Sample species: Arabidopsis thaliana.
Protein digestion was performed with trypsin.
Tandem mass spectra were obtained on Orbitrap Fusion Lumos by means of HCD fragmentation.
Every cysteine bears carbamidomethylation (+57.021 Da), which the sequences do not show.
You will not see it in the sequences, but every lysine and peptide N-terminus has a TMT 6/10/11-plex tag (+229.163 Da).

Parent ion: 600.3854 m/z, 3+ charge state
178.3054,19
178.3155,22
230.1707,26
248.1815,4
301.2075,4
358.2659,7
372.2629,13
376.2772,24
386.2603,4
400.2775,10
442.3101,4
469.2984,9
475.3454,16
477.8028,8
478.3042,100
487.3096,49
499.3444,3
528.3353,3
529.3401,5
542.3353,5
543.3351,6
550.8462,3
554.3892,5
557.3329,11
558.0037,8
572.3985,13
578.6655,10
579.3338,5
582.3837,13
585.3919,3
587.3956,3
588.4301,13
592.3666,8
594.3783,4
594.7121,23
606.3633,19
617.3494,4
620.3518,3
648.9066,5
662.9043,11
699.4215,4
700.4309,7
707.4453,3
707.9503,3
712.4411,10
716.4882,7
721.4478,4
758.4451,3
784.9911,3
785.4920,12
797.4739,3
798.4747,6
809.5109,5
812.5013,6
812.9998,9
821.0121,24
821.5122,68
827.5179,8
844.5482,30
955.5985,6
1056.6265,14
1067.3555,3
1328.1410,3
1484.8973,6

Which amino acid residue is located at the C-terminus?
K, that is, lysine.

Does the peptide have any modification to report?
No, none.

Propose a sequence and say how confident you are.
  GVKPDQQLVK, very strong, 99%

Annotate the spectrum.
m/z 376.2772: y1
m/z 475.3454: y2
m/z 588.4301: y3
m/z 716.4882: y4
m/z 844.5482: y5
m/z 1056.6265: y7
m/z 707.4453: y8 2+
m/z 386.2603: b2
m/z 372.2629: b3 2+
m/z 955.5985: b5
m/z 478.3042: b5 2+
m/z 542.3353: b6 2+
m/z 606.3633: b7 2+
m/z 662.9043: b8 2+
m/z 712.4411: b9 2+
m/z 827.5179: y5-NH3
m/z 469.2984: b5-H2O 2+
m/z 358.2659: a2
m/z 594.3783: prec-H2O 3+
m/z 594.7121: prec-NH3 3+
m/z 554.3892: VKP internal
m/z 230.1707: whole tag
m/z 707.9503: y8 2+ M+1

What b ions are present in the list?
b2, b3, b5, b6, b7, b8 and b9.